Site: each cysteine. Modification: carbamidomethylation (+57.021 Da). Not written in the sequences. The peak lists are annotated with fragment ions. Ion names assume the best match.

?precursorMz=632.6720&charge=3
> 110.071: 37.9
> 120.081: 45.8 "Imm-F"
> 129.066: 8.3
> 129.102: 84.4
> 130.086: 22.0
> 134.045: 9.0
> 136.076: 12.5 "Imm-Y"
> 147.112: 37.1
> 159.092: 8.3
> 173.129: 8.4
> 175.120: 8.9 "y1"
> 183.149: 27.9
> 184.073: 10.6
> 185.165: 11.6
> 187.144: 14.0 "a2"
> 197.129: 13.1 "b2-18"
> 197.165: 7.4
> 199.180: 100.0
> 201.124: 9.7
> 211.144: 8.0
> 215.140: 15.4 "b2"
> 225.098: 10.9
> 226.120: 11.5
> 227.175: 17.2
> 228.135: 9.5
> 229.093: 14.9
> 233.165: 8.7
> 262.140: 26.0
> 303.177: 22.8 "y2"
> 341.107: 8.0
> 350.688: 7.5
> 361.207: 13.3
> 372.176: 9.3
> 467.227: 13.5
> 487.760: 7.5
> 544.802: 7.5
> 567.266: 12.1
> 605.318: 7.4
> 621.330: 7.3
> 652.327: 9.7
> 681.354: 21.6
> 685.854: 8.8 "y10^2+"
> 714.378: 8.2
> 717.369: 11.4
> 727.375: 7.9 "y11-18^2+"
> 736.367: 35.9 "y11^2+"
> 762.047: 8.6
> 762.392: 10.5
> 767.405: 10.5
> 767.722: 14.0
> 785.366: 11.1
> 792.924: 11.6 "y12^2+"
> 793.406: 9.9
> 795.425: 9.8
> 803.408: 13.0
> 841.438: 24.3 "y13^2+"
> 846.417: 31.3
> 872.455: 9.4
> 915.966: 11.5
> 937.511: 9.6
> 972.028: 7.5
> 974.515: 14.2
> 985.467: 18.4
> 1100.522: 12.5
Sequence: LTPITIFMEYRLDQR
Probability: 90%
Could also be: nothing close
Elemental formula: C86H138N22O24S
Calculated mass: 1894.9975 Da
Precursor mass error: -1.8 ppm
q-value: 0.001
Protein match: Integrin alpha-V (Itgav, P43406)
Residues: 582-596
Taxon: Mus musculus
Order not shown by the fragments: L1-T2, I6-D13

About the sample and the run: The study covers Homo sapiens and Mus musculus. Recorded for this sample: strain: C57BL/6; material: cerebellum; genotype: wild type; extract: whole tissue lysate (8 M urea); method: Orbitrap Exploris 480. Protease used: trypsin. Frag. method: HCD.